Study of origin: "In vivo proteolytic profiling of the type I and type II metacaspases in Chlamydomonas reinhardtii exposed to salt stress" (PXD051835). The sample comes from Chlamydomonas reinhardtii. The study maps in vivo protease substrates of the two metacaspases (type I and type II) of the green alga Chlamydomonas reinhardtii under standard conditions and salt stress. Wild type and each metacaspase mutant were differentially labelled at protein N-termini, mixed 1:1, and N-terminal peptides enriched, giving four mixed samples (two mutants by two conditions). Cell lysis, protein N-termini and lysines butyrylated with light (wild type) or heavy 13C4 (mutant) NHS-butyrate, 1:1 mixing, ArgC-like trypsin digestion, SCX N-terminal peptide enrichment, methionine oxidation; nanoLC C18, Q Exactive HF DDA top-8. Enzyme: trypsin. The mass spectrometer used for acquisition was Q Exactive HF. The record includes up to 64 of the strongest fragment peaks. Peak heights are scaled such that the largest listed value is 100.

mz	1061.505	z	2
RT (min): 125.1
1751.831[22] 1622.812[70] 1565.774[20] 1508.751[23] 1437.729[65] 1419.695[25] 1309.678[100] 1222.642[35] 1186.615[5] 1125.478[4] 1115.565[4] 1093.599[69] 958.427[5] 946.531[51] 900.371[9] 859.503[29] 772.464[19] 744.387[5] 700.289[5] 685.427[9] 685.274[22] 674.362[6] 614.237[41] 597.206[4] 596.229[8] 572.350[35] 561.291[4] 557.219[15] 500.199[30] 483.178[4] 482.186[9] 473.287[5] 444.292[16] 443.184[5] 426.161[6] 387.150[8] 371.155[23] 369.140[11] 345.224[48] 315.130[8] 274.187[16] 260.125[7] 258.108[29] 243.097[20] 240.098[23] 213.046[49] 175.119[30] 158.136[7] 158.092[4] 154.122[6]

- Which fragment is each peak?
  {"y_1": 175.119, "y_2": 274.187, "y_3": 345.224, "y_4": 444.292, "y_5": 572.350, "y_7": 772.464, "y_8": 859.503, "y_9": 946.531, "y_10": 1093.599, "y_11": 1222.642, "y_12": 1309.678, "y_13": 1437.729, "y_16": 1622.812, "b_2": 243.097, "b_3": 371.155, "b_4": 500.199, "b_5": 557.219, "b_6": 614.237, "b_7": 685.274, "b_9": 900.371, "y_1-NH3": 158.092, "b_4-H2O": 482.186, "b_6-H2O": 596.229, "internal EQ-H2O": 240.098, "internal EQ": 258.108, "internal QEG": 315.130, "internal EQE-H2O": 369.140, "internal EQE": 387.150}

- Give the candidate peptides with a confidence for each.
  [Acetyl]-AEQEGGAQSEFSSSIQVAVR (high, 99%)

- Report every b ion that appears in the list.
  b2, b3, b4, b5, b6, b7 and b9.